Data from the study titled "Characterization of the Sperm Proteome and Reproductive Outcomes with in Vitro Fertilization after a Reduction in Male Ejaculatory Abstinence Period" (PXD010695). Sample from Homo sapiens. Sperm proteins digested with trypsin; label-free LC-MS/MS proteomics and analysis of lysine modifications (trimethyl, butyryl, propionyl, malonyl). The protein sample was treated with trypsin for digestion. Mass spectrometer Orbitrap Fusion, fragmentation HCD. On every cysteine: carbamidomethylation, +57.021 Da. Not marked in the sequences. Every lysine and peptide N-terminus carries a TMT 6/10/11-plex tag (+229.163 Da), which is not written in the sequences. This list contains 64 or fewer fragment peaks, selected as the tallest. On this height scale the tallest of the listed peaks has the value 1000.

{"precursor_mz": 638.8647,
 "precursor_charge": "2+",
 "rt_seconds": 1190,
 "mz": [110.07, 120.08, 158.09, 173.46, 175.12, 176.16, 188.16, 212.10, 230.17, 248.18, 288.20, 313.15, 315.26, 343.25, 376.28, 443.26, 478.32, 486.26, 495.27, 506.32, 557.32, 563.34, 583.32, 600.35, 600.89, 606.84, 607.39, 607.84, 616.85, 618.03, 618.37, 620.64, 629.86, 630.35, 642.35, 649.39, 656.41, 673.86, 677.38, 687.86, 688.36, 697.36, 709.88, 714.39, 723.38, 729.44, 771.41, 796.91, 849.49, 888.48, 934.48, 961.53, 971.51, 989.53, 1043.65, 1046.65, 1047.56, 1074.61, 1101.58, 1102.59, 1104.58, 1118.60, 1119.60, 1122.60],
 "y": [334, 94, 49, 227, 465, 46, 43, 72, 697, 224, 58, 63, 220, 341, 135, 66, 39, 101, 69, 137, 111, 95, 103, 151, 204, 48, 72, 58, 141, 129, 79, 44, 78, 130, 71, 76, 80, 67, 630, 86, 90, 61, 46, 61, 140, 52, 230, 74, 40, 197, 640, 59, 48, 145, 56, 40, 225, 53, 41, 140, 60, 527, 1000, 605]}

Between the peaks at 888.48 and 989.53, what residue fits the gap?
Observed difference: 101.05. Matching residue: threonine (T). Residue mass: 101.05.

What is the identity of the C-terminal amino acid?
Arginine (R)

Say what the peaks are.
175.12 → y1 +R
288.20 → y2 +L
600.35 → y5 +PNT
714.39 → y6 +N
771.41 → y7 +G
934.48 → y8 +Y
343.25 → b1 +L
506.32 → b2 +Y
563.34 → b3 +G
677.38 → b4 +N
888.48 → b6 +PN
989.53 → b7 +T
158.09 → y1-NH3
486.26 → y4-NH3
583.32 → y5-NH3
697.36 → y6-NH3
971.51 → b7-H2O
315.26 → a1
478.32 → a2
649.39 → a4
961.53 → a7
629.86 → precursor-H2O^2
630.35 → precursor-NH3^2
313.15 → int(PNT)
230.17 → cleaved tag

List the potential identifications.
{"LYGNPNTLR": "near certain"}

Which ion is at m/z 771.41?
m/z 771.41 is assigned as y7, that is, the last 7 residues (GNPNTLR), charge 1+.

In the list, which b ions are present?
b1, b2, b3, b4, b6 and b7.

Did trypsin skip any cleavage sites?
Zero missed sites.